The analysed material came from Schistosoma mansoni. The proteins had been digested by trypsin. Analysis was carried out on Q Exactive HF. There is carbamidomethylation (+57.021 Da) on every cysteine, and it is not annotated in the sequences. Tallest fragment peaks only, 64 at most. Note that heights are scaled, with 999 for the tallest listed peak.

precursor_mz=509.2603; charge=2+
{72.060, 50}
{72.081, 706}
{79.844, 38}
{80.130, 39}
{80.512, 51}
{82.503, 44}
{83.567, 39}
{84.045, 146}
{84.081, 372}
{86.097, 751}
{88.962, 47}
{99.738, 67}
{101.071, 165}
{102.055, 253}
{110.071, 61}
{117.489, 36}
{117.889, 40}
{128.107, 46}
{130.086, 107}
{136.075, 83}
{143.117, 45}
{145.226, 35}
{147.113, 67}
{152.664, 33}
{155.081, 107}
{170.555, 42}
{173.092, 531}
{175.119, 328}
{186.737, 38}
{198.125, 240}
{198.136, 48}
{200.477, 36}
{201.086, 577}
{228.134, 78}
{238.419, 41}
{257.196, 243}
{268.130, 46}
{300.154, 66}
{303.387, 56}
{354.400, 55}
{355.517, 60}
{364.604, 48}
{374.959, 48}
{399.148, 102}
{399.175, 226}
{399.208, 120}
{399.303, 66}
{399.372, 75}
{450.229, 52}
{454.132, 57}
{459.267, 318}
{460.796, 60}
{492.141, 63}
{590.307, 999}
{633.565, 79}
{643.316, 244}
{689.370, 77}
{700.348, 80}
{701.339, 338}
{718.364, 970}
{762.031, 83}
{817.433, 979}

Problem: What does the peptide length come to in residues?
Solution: Length: 9 residues.

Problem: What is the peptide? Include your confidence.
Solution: AEVQMNAVR
ID confidence: 99%

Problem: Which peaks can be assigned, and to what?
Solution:
  175.119 y1 +R
  459.267 y4 +NAV
  590.307 y5 +M
  718.364 y6 +Q
  817.433 y7 +V
  201.086 b2 +AE
  300.154 b3 +V
  701.339 y6-NH3
  173.092 a2
  228.134 internal-VQ
  72.081 imm V
  84.045 imm E-H2O
  101.071 imm Q
  102.055 imm E

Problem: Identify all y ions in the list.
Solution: y1, y4, y5, y6 and y7.